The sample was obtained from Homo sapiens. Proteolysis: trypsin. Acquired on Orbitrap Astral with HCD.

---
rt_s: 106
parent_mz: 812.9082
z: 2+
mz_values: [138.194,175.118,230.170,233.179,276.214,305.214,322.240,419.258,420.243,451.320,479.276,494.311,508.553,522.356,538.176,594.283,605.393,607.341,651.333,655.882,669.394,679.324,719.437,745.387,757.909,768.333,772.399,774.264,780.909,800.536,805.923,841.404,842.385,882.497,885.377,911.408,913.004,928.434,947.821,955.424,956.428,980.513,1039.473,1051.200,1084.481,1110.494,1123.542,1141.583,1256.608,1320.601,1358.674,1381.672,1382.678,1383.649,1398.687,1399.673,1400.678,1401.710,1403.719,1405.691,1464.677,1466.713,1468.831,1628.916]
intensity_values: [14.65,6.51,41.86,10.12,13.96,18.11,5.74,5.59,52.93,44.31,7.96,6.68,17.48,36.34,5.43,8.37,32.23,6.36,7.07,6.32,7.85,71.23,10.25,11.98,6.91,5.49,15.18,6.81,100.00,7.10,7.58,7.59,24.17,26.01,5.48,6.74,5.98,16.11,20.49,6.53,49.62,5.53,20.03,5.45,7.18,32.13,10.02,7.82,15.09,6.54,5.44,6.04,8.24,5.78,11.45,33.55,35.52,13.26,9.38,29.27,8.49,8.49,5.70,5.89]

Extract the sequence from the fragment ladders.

The precursor appears at m/z 812.9082 with charge 2+; its neutral mass is 1623.802 Da.

y series (read from the C-terminus; start 19.018, water plus a proton):
y1 451.320: +432.302 = K(+304.21)
y2 522.356: +71.036 = A
y3 669.394: +147.038 = M(+15.99)
Step from the final y ion to the whole peptide (MH+): 955.42 = a gap that this step does not resolve

Stepping through the b ions from the N-terminus, beginning from a proton (1.007):
b1 420.243: +419.236 = D with the terminal +304.21
b 679.324: +259.081 = tentatively C(+57.02) + V, or M + Q, order unknown
b 842.385: +163.061 = Y
b 956.428: +114.043 = N
Last b -> MH+ - H2O (whole peptide): 650.37 = a gap that this step does not resolve

What the steps support is [TMTpro]-D<gap 259.081>YNM[Oxidation]AK[TMTpro]; they leave the rest open.

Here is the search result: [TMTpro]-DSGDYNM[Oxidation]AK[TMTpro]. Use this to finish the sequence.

259.081 Da is SGD, whose residues add up to 259.080.
Its calculated mass is 1623.806 Da, and the precursor gives 1623.802.

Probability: 99%
Ions assigned: precursor-CH4SO^2 at 780.91; b4 at 679.32; b1 at 420.24; b6 at 956.43; y1 at 451.32; y2 at 522.36; y3-CH4SO at 605.39; y5-CH4SO at 882.50; b5 at 842.39; b7-CH4SO at 1039.47; tag ion at 305.21; a6 at 928.43; y4-CH4SO at 719.44; y8-H2O^2 at 594.28; a2 at 479.28; y3 at 669.39; y8-CH4SO at 1141.58